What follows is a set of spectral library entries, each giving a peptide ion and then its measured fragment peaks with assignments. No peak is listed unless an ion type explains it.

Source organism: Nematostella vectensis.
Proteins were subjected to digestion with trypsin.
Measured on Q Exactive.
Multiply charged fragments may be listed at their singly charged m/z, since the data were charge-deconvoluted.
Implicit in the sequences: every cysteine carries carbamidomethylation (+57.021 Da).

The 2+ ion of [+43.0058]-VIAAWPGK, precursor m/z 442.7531
70.066[7] <imm P>
72.081[32] <imm V>
84.081[4] <imm K-NH3>
86.097[100] <imm L/I>
115.087[62] <a1>
129.102[7] <y1-H2O>
130.086[4] <y1-NH3>
143.081[42] <b1>
147.113[10] <y1>
155.082[1] <internal PG>
157.133[7] <internal IA-CO>
159.092[12] <imm W>
185.129[4] <internal IA>
204.135[6] <y2>
228.171[3] <a2>
256.166[24] <b2>
283.176[5] <y3-H2O>
301.187[89] <y3>
327.202[7] <b3>
329.161[4] <internal AAW>
398.241[1] <b4>
470.242[1] <y4-NH3>
487.267[12] <y4>
558.303[8] <y5>
629.340[24] <y6>
742.424[6] <y7>
ID confidence: 0.90

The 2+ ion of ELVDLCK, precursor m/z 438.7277
72.081[100] <imm V>
84.045[10] <imm E-H2O>
84.081[12] <imm K-NH3>
86.097[61] <imm L/I>
88.040[3] <imm D>
102.055[7] <a1>
129.102[19] <y1-H2O>
130.087[8] <y1-NH3>
133.043[10] <imm C(cam)>
147.113[17] <y1>
201.123[5] <internal DL-CO>
215.139[32] <a2>
225.122[6] <b2-H2O>
229.119[1] <internal DL>
243.133[6] <b2>
274.124[3] <internal LC>
290.116[2] <y2-NH3>
307.143[25] <y2>
317.664[4] <y5²⁺>
324.191[4] <b3-H2O>
328.187[2] <internal LVD>
389.149[2] <internal DLC>
420.227[17] <y3>
535.255[41] <y4>
634.322[18] <y5>
ID confidence: 0.99

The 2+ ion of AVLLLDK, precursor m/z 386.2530
72.081[54] <imm V>
84.081[6] <imm K-NH3>
86.097[100] <imm L/I>
88.040[1] <imm D>
129.102[18] <y1-H2O>
130.086[6] <y1-NH3>
143.118[97] <a2>
147.113[16] <y1>
171.113[30] <b2>
185.165[29] <internal VL-CO>
199.180[11] <internal LL-CO>
201.123[7] <internal LD-CO>
213.160[10] <internal VL>
227.175[13] <internal LL>
229.118[1] <internal LD>
244.129[3] <y2-H2O>
262.140[21] <y2>
284.197[3] <b3>
301.200[1] <y5²⁺>
357.214[1] <y3-H2O>
375.223[19] <y3>
455.286[1] <internal LLLD>
488.308[13] <y4>
601.392[30] <y5>
ID confidence: 0.98

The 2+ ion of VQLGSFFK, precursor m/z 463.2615
101.071[14] <imm Q>
120.081[61] <imm F>
129.102[30] <y1-H2O>
130.086[17] <y1-NH3>
147.113[30] <y1>
200.139[6] <a2>
211.108[30] <b2-NH3>
228.134[56] <b2>
294.181[19] <y2>
441.249[5] <y3>
528.284[9] <y4>
585.302[41] <y5>
698.386[100] <y6>
808.433[33] <y7-H2O>
809.417[32] <y7-NH3>
826.441[14] <y7>
ID confidence: 0.99